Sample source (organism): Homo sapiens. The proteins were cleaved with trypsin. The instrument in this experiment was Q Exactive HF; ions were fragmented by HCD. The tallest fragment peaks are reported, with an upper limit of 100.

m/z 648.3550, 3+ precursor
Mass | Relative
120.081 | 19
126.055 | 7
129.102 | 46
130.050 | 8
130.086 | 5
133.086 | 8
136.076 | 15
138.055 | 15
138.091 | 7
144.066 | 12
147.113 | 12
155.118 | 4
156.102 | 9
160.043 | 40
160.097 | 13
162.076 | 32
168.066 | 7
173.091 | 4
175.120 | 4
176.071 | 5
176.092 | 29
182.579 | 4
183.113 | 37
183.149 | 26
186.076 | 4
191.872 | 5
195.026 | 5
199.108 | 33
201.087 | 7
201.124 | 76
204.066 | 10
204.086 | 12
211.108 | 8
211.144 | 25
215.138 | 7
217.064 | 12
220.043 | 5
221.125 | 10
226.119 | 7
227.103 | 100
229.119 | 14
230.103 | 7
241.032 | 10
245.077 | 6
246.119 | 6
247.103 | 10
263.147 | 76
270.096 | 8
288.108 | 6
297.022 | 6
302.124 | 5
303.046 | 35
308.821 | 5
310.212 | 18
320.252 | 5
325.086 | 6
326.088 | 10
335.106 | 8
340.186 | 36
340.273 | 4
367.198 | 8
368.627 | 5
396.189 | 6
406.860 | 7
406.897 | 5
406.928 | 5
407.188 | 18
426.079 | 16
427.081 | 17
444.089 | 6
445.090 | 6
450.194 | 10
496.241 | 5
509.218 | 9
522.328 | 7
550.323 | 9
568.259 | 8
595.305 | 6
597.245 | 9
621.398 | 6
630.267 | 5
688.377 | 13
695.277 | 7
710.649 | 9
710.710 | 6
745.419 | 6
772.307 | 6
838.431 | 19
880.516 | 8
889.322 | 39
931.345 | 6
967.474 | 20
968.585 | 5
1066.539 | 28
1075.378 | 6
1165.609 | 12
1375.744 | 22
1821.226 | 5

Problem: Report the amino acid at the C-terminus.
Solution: Residue: lysine (K).

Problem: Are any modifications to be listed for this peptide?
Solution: No, there is none to report.

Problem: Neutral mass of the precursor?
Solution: Subtract 1.00728 from the m/z and multiply the result by 3: 1942.043 Da.

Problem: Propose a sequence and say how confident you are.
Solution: EVPELPLVVEDKVEGYK (confidence 99%)

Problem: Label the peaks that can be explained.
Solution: 129.10 = y1-H2O+, 130.09 = y1-NH3+, 136.08 = imm(Y), 147.11 = y1+, 201.12 = a2+, 211.11 = b2-H2O+, 229.12 = b2+, 367.20 = y3+, 496.24 = y4+, 595.31 = y5+, 688.38 = y12++, 838.43 = y7+, 967.47 = y8+, 1066.54 = y9+, 1165.61 = y10+, 1375.74 = y12+

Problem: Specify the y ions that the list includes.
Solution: y1, y3, y4, y5, y7, y8, y9, y10 and y12.